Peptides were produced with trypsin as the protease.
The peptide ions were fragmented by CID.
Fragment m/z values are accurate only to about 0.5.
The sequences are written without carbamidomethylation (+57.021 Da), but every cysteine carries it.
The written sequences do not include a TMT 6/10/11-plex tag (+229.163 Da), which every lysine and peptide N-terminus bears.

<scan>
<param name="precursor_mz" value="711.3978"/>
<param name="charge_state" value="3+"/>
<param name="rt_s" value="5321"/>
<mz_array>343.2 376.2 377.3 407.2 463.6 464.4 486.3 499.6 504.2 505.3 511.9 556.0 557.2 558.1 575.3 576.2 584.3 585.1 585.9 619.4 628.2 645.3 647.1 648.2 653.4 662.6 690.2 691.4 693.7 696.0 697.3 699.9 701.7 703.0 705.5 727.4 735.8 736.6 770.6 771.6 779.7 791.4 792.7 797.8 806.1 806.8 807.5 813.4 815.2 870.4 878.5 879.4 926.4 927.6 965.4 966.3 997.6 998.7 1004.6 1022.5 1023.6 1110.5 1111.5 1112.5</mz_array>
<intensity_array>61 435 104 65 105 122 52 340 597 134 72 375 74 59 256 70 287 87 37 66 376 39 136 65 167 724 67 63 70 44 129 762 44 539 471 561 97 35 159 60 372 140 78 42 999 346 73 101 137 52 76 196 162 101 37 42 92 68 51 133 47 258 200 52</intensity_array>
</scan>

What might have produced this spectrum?
* MAGPNLIAIGSSESAQK - 99%

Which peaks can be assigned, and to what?
376.2 [y1], 377.3 [y1 iso1], 486.3 [y2-H2O], 499.6 [b8++], 504.2 [y2], 505.3 [y2 iso1], 511.9 [y8++], 556.0 [b9++], 575.3 [y3], 576.2 [y3 iso1], 584.3 [b10++], 628.2 [b11++], 645.3 [y4-NH3], 705.5 [precursor-H2O+++], 735.8 [b13++], 770.6 [b14-H2O++], 779.7 [b14++], 791.4 [y5], 806.1 [b15-H2O++], 813.4 [b6], 815.2 [b15++], 878.5 [y6], 879.4 [b16++], 926.4 [b7], 965.4 [y7], 997.6 [b8], 998.7 [b8 iso1], 1022.5 [y8], 1023.6 [y8 iso1], 1110.5 [b9], 1111.5 [b9 iso1]

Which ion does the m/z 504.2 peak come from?
You are looking at y2 at m/z 504.2, which corresponds to the last 2 residues (QK), charge 1+.

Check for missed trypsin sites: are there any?
Count: 0.

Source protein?
N(G),N(G)-dimethylarginine dimethylaminohydrolase 1 (DDAH1, O94760, Homo sapiens), residues 180 to 196 (shared; other genes: 1).

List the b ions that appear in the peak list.
b6, b7, b8, b9, b10, b11, b13, b14, b15 and b16.